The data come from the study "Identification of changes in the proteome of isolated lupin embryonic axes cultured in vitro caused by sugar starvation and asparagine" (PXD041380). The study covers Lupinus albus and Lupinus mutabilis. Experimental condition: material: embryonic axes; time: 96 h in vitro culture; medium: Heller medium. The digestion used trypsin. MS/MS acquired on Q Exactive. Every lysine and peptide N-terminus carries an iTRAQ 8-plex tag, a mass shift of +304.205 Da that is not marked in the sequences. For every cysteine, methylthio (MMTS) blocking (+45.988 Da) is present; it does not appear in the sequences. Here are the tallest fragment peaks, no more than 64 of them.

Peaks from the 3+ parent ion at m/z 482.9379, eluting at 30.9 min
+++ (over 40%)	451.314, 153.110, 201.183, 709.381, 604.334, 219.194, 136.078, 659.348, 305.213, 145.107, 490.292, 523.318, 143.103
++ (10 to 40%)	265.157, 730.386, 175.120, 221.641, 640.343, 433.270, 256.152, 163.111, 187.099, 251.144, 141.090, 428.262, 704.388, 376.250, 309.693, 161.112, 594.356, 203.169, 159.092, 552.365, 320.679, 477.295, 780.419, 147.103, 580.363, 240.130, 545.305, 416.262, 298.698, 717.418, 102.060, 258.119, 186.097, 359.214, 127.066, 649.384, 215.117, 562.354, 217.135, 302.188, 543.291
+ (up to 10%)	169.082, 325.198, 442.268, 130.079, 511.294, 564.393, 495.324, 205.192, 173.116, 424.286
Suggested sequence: QGNLANEQLR
Reliability: 99%
Molecular formula: C53[13C]7H103N20[15N]O20 | Calculated monoisotopic mass: 1445.7893 Da | Error: +1.7 ppm | Bond coverage: 8 of 9 | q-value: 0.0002 | Protein match: Acyl-coenzyme A oxidase (LLUT_LOCUS14793, A0AAV1WXY2) | Protein positions: 582-591 | Precursor neutral mass: 1445.792 Da | Stretches of unproven order: Q8-L9
Ions assigned: 175.120 -> y1 | 305.213 -> tag ion | 416.262 -> y3 | 433.270 -> b1 | 490.292 -> b2 | 545.305 -> y4 | 604.334 -> b3 | 659.348 -> y5 | 717.418 -> b4 | 730.386 -> y6